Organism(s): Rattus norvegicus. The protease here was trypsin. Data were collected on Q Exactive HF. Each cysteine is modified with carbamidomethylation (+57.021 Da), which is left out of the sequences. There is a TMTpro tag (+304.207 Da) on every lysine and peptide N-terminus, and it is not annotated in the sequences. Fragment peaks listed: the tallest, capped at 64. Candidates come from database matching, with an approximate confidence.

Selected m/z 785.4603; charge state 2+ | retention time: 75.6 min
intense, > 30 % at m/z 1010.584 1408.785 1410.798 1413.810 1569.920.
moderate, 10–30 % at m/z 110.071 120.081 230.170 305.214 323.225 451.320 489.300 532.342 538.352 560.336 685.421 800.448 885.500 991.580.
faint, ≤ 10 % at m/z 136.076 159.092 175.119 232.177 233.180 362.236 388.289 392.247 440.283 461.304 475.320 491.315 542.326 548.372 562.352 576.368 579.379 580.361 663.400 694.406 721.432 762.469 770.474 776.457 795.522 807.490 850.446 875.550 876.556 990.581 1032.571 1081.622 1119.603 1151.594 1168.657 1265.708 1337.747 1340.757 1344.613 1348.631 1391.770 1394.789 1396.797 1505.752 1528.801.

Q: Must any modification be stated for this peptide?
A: No, there is none to report.

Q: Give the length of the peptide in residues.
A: 9 amino acid residues.

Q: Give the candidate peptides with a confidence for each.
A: PSAPIDFSK (99%)

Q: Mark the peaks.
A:
y1 +K: 451.320
y2 +S: 538.352
y3 +F: 685.421
y4 +D: 800.448
y6 +PI: 1010.584
y7 +A: 1081.622
y8 +S: 1168.657
b2 +PS: 489.300
b3 +A: 560.336
b5 +PI: 770.474
b6 +D: 885.500
b7 +F: 1032.571
b8 +S: 1119.603
b3-H2O: 542.326
a2: 461.304
a3: 532.342
p-H2O 2+: 776.457
p: 1569.920
Imm-F: 120.081
intact tag: 305.214

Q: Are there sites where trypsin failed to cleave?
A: None present.

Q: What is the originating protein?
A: LRP chaperone MESD (Mesd, Q5U2R7), residues 78 to 86.

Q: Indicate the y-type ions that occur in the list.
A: y1, y2, y3, y4, y6, y7 and y8.

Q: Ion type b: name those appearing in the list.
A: b2, b3, b5, b6, b7 and b8.